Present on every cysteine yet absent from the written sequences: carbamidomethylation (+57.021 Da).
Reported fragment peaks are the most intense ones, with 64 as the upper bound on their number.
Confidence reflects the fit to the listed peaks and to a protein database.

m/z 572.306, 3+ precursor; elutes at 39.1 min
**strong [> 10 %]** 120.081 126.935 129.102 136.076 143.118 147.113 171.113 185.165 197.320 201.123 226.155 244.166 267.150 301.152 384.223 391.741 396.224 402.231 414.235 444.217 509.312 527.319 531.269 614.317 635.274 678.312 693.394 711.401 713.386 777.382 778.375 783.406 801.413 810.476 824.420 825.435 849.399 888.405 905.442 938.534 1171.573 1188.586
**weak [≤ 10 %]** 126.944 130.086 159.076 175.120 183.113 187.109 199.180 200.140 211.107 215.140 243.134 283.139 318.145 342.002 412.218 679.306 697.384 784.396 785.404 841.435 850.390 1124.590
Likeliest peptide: IGDKLPSVQVM(ox)EGTPK, 0.99
Modifications: oxidation on M11 | Intensity explained: 66% | Backbone bonds with an ion: 11 of 15 | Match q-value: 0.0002 | Protein match: Peroxiredoxin-5 (PRDX5, A0A2B4RF66) | Location: 5-20 | Order taken from the database: D3-K4, P6-S7, M11-E12, G13-T14
What each peak is: 244.166: y2, 129.102: y1-18, 777.382: y7, 678.312: y6, 711.401: b7, 810.476: b8, 414.235: b4, 527.319: b5, 713.386: y7-64, 1188.586: y11, 693.394: b7-18, 396.224: b4-18, 147.113: y1, 905.442: y8, 171.113: b2, 614.317: y6-64, 226.155: y2-18, 143.118: a2, 938.534: b9, 384.223: y4-18, 444.217: y8-18(2+), 801.413: y15(2+), 301.152: int GDK, 1171.573: y11-17, 509.312: b5-18, 402.231: y4, 888.405: y8-17, 130.086: y1-17, 159.076: int GT, 412.218: int PSVQ, 187.109: int SV, 1124.590: y11-64

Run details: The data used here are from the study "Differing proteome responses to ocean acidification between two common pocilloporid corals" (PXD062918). Organism: Stylophora pistillata. The sample: material: whole body tissue; treatment: seawater pCO2 ~940 ppm; time: 62 days; medium: seawater at 28 C; method: Q Exactive HF, label-free. The enzyme used for digestion was trypsin. Fragmentation technique: HCD.